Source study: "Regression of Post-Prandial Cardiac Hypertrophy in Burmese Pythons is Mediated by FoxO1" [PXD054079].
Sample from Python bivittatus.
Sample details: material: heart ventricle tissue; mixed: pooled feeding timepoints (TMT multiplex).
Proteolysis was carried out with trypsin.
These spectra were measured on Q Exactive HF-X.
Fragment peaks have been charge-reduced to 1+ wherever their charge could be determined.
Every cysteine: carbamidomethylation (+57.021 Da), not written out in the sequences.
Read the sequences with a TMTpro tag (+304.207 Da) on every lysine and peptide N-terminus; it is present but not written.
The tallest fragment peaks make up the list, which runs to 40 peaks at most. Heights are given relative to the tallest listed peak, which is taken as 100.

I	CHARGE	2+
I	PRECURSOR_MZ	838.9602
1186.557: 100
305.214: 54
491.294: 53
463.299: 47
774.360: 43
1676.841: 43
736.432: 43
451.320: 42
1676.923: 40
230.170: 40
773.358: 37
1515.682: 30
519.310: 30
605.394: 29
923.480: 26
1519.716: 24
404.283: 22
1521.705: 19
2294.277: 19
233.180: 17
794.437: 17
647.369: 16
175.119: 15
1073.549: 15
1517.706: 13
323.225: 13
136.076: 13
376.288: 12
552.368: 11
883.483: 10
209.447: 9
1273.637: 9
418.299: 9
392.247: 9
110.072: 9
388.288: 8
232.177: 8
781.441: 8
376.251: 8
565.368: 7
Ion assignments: 451.320 y(1) +K, 552.368 y(2) +T, 883.483 y(4) +EW(+15.99), 1273.637 y(7) +DQF, 404.283 b(1) +V, 519.310 b(2) +D, 647.369 b(3) +Q, 794.437 b(4) +F, 923.480 b(5) +E, 736.432 y(3)-H2O, 376.288 a(1), 1676.923 precursor, 305.214 tag ion
Top candidate: VDQFEW(+15.99)TK
How sure: 90%
PTMs: oxidation on W6 | Chemical formula: C65[13C]14H119N13[15N]4O22 | Calculated mass: 1675.9067 Da | Precursor error: -0.5 ppm | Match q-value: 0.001 | Observed mass: 1675.906 Da